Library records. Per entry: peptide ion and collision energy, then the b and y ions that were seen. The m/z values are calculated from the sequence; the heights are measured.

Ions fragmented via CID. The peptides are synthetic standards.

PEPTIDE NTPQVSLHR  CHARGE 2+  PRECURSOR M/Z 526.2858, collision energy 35
175.119,0.01 <y1> | 216.098,0.04 <b2> | 306.185,0.01 <y5^2> | 312.178,0.02 <y2> | 313.151,0.01 <b3> | 370.214,0.01 <y6^2> | 418.741,1.00 <y7^2> | 425.262,0.02 <y3> | 439.230,0.01 <b8^2> | 441.209,0.01 <b4> |
469.264,0.05 <y8^2> | 512.294,0.07 <y4> | 540.278,0.01 <b5> | 611.362,0.05 <y5> | 627.310,0.01 <b6> | 739.421,0.02 <y6> | 740.394,0.01 <b7> | 836.474,0.26 <y7> | 877.453,0.02 <b8> | 937.521,0.01 <y8>

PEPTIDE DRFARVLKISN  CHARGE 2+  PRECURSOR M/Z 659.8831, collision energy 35
220.093,0.01 <y2> | 272.135,0.03 <b2> | 323.675,0.01 <b5^2> | 333.177,0.01 <y3> | 337.216,0.01 <y6^2> | 373.209,0.01 <b6^2> | 415.266,0.01 <y7^2> | 419.204,0.01 <b3> | 429.751,0.01 <b7^2> | 461.272,0.03 <y4> |
490.241,0.02 <b4> | 493.798,0.10 <b8^2> | 524.319,0.01 <y9^2> | 550.340,0.08 <b9^2> | 574.356,0.02 <y5> | 593.856,1.00 <b10^2> | 602.370,0.88 <y10^2> | 646.342,0.06 <b5> | 673.424,0.01 <y6> | 745.410,0.02 <b6> |
829.525,0.02 <y7> | 858.494,0.12 <b7> | 900.562,0.02 <y8> | 986.589,0.01 <b8> | 1047.631,0.06 <y9> | 1099.673,0.01 <b9> | 1186.705,0.01 <b10> | 1203.732,0.01 <y10>

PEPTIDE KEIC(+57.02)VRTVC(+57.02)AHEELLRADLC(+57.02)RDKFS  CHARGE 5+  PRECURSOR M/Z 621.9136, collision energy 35
186.118,0.01 <b3^2> | 191.110,0.01 <y3^2> | 218.119,0.01 <y5^3> | 248.624,0.01 <y4^2> | 253.118,0.06 <y2> | 258.145,0.03 <b2> | 262.815,0.01 <b6^3> | 266.133,0.01 <b4^2> | 271.462,0.01 <y6^3> | 296.497,0.01 <b7^3> |
309.157,0.01 <y7^3> | 315.668,0.01 <b5^2> | 329.520,0.01 <b8^3> | 347.499,0.01 <y8^3> | 371.178,0.02 <y9^3> | 371.229,0.02 <b3> | 381.213,0.13 <y3> | 406.690,0.02 <y6^2> | 423.212,0.02 <y10^3> | 444.242,0.02 <b7^2> |
452.229,0.14 <b11^3> | 460.907,0.02 <y11^3> | 463.232,0.48 <y7^2> | 496.240,0.04 <y4> | 498.601,0.14 <y12^3> | 520.745,0.06 <y8^2> | 531.260,0.06 <b4> | 556.264,0.06 <y9^2> | 573.792,0.11 <b9^2> | 575.952,0.08 <b14^3> |
584.630,0.13 <y14^3> | 609.310,0.11 <b10^2> | 613.647,0.02 <b15^3> | 634.314,0.04 <y10^2> | 652.341,0.08 <y5> | 665.680,0.04 <b16^3> | 677.840,0.63 <b11^2> | 689.359,0.08 <b17^3> | 690.856,0.14 <y11^2> | 707.339,0.16 <y17^3> |
742.361,0.40 <b12^2> | 747.398,0.65 <y12^2> | 765.396,0.04 <b19^3> | 774.044,0.10 <y19^3> | 786.429,0.16 <b6> | 806.882,0.11 <b13^2> | 811.920,0.69 <y13^2> | 812.372,0.69 <y6> | 818.740,0.08 <b20^3> | 826.078,0.08 <y20^3> |
859.100,0.27 <y21^3> | 863.424,0.03 <b14^2> | 870.774,0.05 <b21^3> | 876.441,1.00 <y14^2> | 887.477,0.02 <b7> | 909.116,0.12 <b22^3> | 912.444,0.40 <y22^3> | 925.456,0.30 <y7> | 944.970,0.19 <y15^2> | 980.489,0.09 <y16^2> |
986.545,0.01 <b8> | 1033.535,0.01 <b17^2> | 1040.483,0.02 <y8> | 1060.504,0.06 <y17^2> | 1111.520,0.02 <y9> | 1146.576,0.01 <b9> | 1147.591,0.01 <b19^2> | 1160.562,0.01 <y19^2> | 1217.613,0.01 <b10> | 1227.606,0.01 <b20^2> |
1238.613,0.01 <y20^2> | 1267.621,0.01 <y10> | 1288.147,0.01 <y21^2> | 1354.672,0.01 <b11> | 1424.704,0.01 <y23^2> | 1483.714,0.01 <b12>

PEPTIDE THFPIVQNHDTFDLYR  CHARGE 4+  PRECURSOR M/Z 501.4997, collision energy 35
175.119,0.03 <y1> | 226.137,0.12 <y3^2> | 239.114,0.02 <b2> | 242.121,0.08 <b4^2> | 283.650,0.20 <y4^2> | 298.663,0.07 <b5^2> | 338.182,0.59 <y2> | 348.197,0.42 <b6^2> | 356.170,0.02 <y8^3> | 357.184,0.09 <y5^2> |
358.854,0.02 <b9^3> | 386.182,0.04 <b3> | 394.184,0.01 <y9^3> | 397.196,0.01 <b10^3> | 412.227,0.11 <b7^2> | 430.879,0.25 <b11^3> | 436.870,0.16 <y10^3> | 451.266,0.39 <y3> | 469.248,0.03 <b8^2> | 469.893,0.26 <y11^3> |
479.902,0.32 <b12^3> | 483.235,0.58 <b4> | 518.244,0.40 <b13^3> | 533.751,0.03 <y8^2> | 539.939,0.01 <y13^3> | 555.939,0.15 <b14^3> | 566.293,0.98 <y4> | 588.962,0.06 <y14^3> | 590.773,0.18 <y9^2> | 595.291,0.01 <b10^2> |
596.319,0.47 <b5> | 610.293,0.02 <b15^3> | 645.815,1.00 <b11^2> | 654.802,0.75 <y10^2> | 695.388,0.30 <b6> | 704.336,0.39 <y11^2> | 713.362,0.04 <y5> | 719.349,0.47 <b12^2> | 760.878,0.01 <y12^2> | 776.863,0.87 <b13^2> |
809.405,0.01 <y13^2> | 814.409,0.01 <y6> | 823.446,0.01 <b7> | 833.405,0.05 <b14^2> | 937.489,0.01 <b8> | 1066.495,0.01 <y8>

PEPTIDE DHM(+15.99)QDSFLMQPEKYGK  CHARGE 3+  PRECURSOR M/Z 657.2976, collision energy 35
184.102,0.01 <y3^2> | 204.134,0.02 <y2> | 248.150,0.01 <y4^2> | 253.093,0.13 <b2> | 322.111,0.01 <b5^2> | 361.198,0.10 <y6^2> | 365.627,0.01 <b6^2> | 367.198,0.07 <y3> | 400.129,0.03 <b3> | 425.227,0.02 <y7^2> |
439.161,0.03 <b7^2> | 490.747,0.07 <y8^2> | 495.293,0.18 <y4> | 495.703,0.18 <b8^2> | 528.187,0.04 <b4> | 547.289,0.06 <y9^2> | 561.223,0.07 <b9^2> | 620.823,0.05 <y10^2> | 624.335,0.17 <y5> | 625.252,0.16 <b10^2> |
643.214,0.07 <b5> | 664.339,0.05 <y11^2> | 721.388,0.90 <y6> | 730.246,0.09 <b6> | 738.300,0.04 <b12^2> | 785.882,0.14 <y13^2> | 802.348,0.01 <b13^2> | 849.446,0.11 <y7> | 859.400,1.00 <y14^2> | 877.315,0.25 <b7> |
883.879,0.05 <b14^2> | 912.390,0.09 <b15^2> | 980.487,0.15 <y8> | 990.399,0.25 <b8> | 1093.571,0.03 <y9> | 1121.439,0.08 <b9> | 1240.639,0.01 <y10> | 1249.498,0.05 <b10> | 1327.672,0.01 <y11> | 1442.698,0.01 <y12> |
1475.593,0.01 <b12>

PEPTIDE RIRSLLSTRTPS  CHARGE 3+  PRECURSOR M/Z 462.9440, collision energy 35
203.103,0.37 <y2> | 213.650,0.29 <b3^2> | 257.166,0.21 <b4^2> | 270.192,0.15 <b2> | 281.153,0.01 <y5^2> | 304.150,0.12 <y3> | 313.708,0.13 <b5^2> | 324.669,0.04 <y6^2> | 370.250,0.15 <b6^2> | 381.211,0.45 <y7^2> |
413.767,0.58 <b7^2> | 426.294,0.07 <b3> | 437.753,0.12 <y8^2> | 481.269,0.02 <y9^2> | 513.326,0.08 <b4> | 542.341,0.16 <b9^2> | 559.320,0.56 <y10^2> | 561.299,0.42 <y5> | 592.865,0.29 <b10^2> | 615.862,0.26 <y11^2> |
626.410,0.02 <b5> | 641.391,0.07 <b11^2> | 648.331,1.00 <y6> | 739.494,0.01 <b6> | 761.415,0.25 <y7> | 826.526,0.01 <b7> | 874.499,0.13 <y8> | 927.573,0.01 <b8> | 961.531,0.08 <y9> | 1083.675,0.01 <b9>

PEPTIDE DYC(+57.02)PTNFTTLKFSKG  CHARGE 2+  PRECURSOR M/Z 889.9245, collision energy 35
279.098,0.03 <b2> | 291.166,0.03 <y3> | 438.235,0.10 <y4> | 439.128,0.17 <b3> | 441.258,0.06 <y8^2> | 536.181,0.04 <b4> | 566.330,0.11 <y5> | 622.338,0.05 <y11^2> | 637.229,0.05 <b5> | 670.864,0.26 <y12^2> |
671.311,0.16 <b11^2> | 679.414,0.09 <y6> | 750.879,0.44 <y13^2> | 751.272,0.44 <b6> | 780.461,0.17 <y7> | 788.361,0.10 <b13^2> | 832.411,0.60 <y14^2> | 852.409,1.00 <b14^2> | 881.509,0.35 <y8> | 999.388,0.02 <b8> |
1028.578,0.13 <y9> | 1100.435,0.06 <b9> | 1142.620,0.07 <y10> | 1213.519,0.05 <b10> | 1243.668,0.05 <y11> | 1340.721,0.61 <y12> | 1341.614,0.29 <b11> | 1488.683,0.06 <b12> | 1500.752,0.02 <y13> | 1575.715,0.04 <b13>

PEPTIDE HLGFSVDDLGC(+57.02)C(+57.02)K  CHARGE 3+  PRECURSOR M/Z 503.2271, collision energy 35
147.113,0.01 <y1> | 228.124,0.01 <b4^2> | 234.091,0.01 <y3^2> | 251.150,0.01 <b2> | 262.601,0.02 <y4^2> | 271.640,0.01 <b5^2> | 307.143,0.04 <y2> | 308.172,0.01 <b3> | 319.143,0.08 <y5^2> | 321.174,0.05 <b6^2> |
376.657,0.06 <y6^2> | 378.687,0.05 <b7^2> | 434.170,0.21 <y7^2> | 436.201,0.10 <b8^2> | 455.240,0.04 <b4> | 467.174,0.14 <y3> | 483.705,0.25 <y8^2> | 492.743,0.87 <b9^2> | 521.254,0.06 <b10^2> | 524.196,1.00 <y4> |
527.221,0.01 <y9^2> | 542.272,0.09 <b5> | 600.755,0.01 <y10^2> | 601.269,0.03 <b11^2> | 629.266,0.01 <y11^2> | 637.280,0.09 <y5> | 641.341,0.16 <b6> | 681.284,0.03 <b12^2> | 685.808,0.01 <y12^2> | 752.307,0.07 <y6> |
756.367,0.05 <b7> | 867.333,0.09 <y7> | 871.394,0.27 <b8> | 966.402,0.01 <y8> | 984.479,0.01 <b9> | 1041.500,0.01 <b10>

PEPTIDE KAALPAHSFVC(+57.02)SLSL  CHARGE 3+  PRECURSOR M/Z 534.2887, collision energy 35
200.139,0.01 <b2> | 219.134,0.22 <y2> | 241.160,0.01 <b5^2> | 271.176,0.01 <b3> | 332.218,0.01 <y3> | 345.208,0.02 <b7^2> | 384.261,0.01 <b4> | 388.724,0.01 <b8^2> | 419.250,0.02 <y4> | 462.259,0.02 <b9^2> |
511.793,0.07 <b10^2> | 525.258,0.04 <y9^2> | 552.350,0.01 <b6> | 579.281,0.02 <y5> | 591.808,0.05 <b11^2> | 609.303,0.01 <y11^2> | 635.324,0.08 <b12^2> | 665.845,0.01 <y12^2> | 678.349,0.05 <y6> | 689.409,0.01 <b7> |
691.866,1.00 <b13^2> | 701.363,0.01 <y13^2> | 735.382,0.79 <b14^2> | 776.441,0.01 <b8> | 825.417,0.01 <y7> | 912.450,0.01 <y8> | 923.510,0.01 <b9> | 1022.578,0.01 <b10> | 1182.609,0.01 <b11>

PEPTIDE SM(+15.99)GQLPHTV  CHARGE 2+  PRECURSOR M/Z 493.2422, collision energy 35
219.134,0.03 <y2> | 227.126,0.01 <y4^2> | 235.075,0.38 <b2> | 283.668,0.01 <y5^2> | 292.096,0.04 <b3> | 356.193,0.08 <y3> | 376.208,0.01 <y7^2> | 384.179,0.02 <b7^2> | 420.155,0.26 <b4> | 434.703,0.88 <b8^2> |
449.726,0.09 <y8^2> | 453.246,0.83 <y4> | 533.239,0.43 <b5> | 566.330,0.41 <y5> | 630.292,0.01 <b6> | 694.388,0.06 <y6> | 751.410,1.00 <y7> | 767.350,0.04 <b7> | 868.398,0.01 <b8> | 898.445,0.01 <y8>

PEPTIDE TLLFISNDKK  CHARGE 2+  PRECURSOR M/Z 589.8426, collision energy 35
215.139,0.31 <b2> | 275.208,0.25 <y2> | 328.223,0.24 <b3> | 352.701,0.01 <y6^2> | 390.235,0.02 <y3> | 426.235,0.03 <y7^2> | 475.292,0.17 <b4> | 482.777,1.00 <y8^2> | 504.278,0.08 <y4> | 539.319,0.08 <y9^2> |
591.310,0.01 <y5> | 675.408,0.03 <b6> | 704.394,0.54 <y6> | 789.451,0.01 <b7> | 851.462,0.91 <y7> | 904.477,0.29 <b8> | 964.546,0.58 <y8> | 1032.572,0.05 <b9> | 1077.630,0.01 <y9>

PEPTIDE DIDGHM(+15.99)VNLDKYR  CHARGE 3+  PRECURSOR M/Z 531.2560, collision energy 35
175.119,0.01 <y1> | 229.118,0.05 <b2> | 233.642,0.02 <y3^2> | 269.616,0.01 <b5^2> | 291.156,0.01 <y4^2> | 338.182,0.02 <y2> | 343.134,0.01 <b6^2> | 344.145,0.02 <b3> | 347.698,0.01 <y5^2> | 401.167,0.01 <b4> |
404.719,0.01 <y6^2> | 449.690,0.03 <b8^2> | 454.253,0.01 <y7^2> | 466.277,0.05 <y3> | 506.232,0.01 <b9^2> | 527.771,0.01 <y8^2> | 538.226,0.01 <b5> | 563.745,0.01 <b10^2> | 581.304,0.05 <y4> | 596.301,0.09 <y9^2> |
624.811,0.23 <y10^2> | 627.793,0.01 <b11^2> | 682.325,1.00 <y11^2> | 685.261,0.01 <b6> | 694.388,0.03 <y5> | 709.324,0.01 <b12^2> | 738.867,0.01 <y12^2> | 784.329,0.01 <b7> | 808.431,0.02 <y6> | 898.372,0.02 <b8> |
907.500,0.01 <y7> | 1011.456,0.01 <b9> | 1054.535,0.01 <y8> | 1126.483,0.01 <b10> | 1191.594,0.01 <y9>

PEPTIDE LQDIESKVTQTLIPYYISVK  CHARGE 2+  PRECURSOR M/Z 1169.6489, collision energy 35
333.213,0.01 <y3> | 357.177,0.02 <b3> | 446.297,0.02 <y4> | 470.261,0.01 <b4> | 598.850,0.01 <y10^2> | 599.304,0.03 <b5> | 609.361,0.04 <y5> | 622.330,0.01 <b11^2> | 686.336,0.01 <b6> | 713.403,0.01 <y12^2> |
735.414,0.01 <b13^2> | 762.937,0.01 <y13^2> | 772.424,0.02 <y6> | 814.430,0.04 <b7> | 826.985,0.01 <y14^2> | 865.472,0.01 <b15^2> | 869.477,1.00 <y7> | 870.501,0.95 <y15^2> | 913.499,0.14 <b8> | 947.004,0.01 <b16^2> |
982.561,0.18 <y8> | 1014.547,0.05 <b9> | 1095.645,0.08 <y9> | 1096.596,0.12 <b19^2> | 1113.107,0.01 <y19^2> | 1142.605,0.08 <b10> | 1196.693,0.12 <y10> | 1243.653,0.03 <b11> | 1324.751,0.06 <y11> | 1356.737,0.07 <b12> |
1425.799,0.19 <y12> | 1469.821,0.35 <b13> | 1524.867,0.08 <y13> | 1566.874,0.01 <b14> | 1652.962,0.02 <y14> | 1729.937,0.01 <b15> | 1739.994,0.02 <y15> | 1869.037,0.01 <y16> | 1982.121,0.01 <y17>

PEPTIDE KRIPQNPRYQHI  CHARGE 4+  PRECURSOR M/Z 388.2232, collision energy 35
132.102,0.11 <y1> | 135.084,0.01 <y2^2> | 143.105,0.01 <b2^2> | 199.113,0.01 <y3^2> | 208.471,0.01 <b5^3> | 239.466,0.01 <y5^3> | 248.174,0.06 <b4^2> | 269.161,0.04 <y2> | 271.817,0.02 <y6^3> | 278.836,0.01 <b7^3> |
280.645,0.01 <y4^2> | 285.203,0.02 <b2> | 309.831,0.03 <y7^3> | 312.203,0.03 <b5^2> | 330.870,0.19 <b8^3> | 352.518,0.07 <y8^3> | 358.696,0.01 <y5^2> | 369.224,0.06 <b6^2> | 397.219,0.01 <y3> | 398.287,0.01 <b3> |
407.222,0.39 <y6^2> | 422.563,0.12 <y10^3> | 427.911,0.05 <b10^3> | 464.243,0.90 <y7^2> | 473.597,1.00 <b11^3> | 474.597,0.50 <y11^3> | 495.340,0.04 <b4> | 528.273,0.07 <y8^2> | 560.283,0.02 <y4> | 576.799,0.05 <y9^2> |
577.333,0.10 <b9^2> | 623.399,0.01 <b5> | 633.341,0.78 <y10^2> | 641.362,0.28 <b10^2> | 709.892,0.01 <b11^2> | 711.392,0.01 <y11^2> | 716.384,0.01 <y5> | 737.442,0.01 <b6> | 813.437,0.01 <y6> | 927.480,0.01 <y7> |
1152.591,0.01 <y9>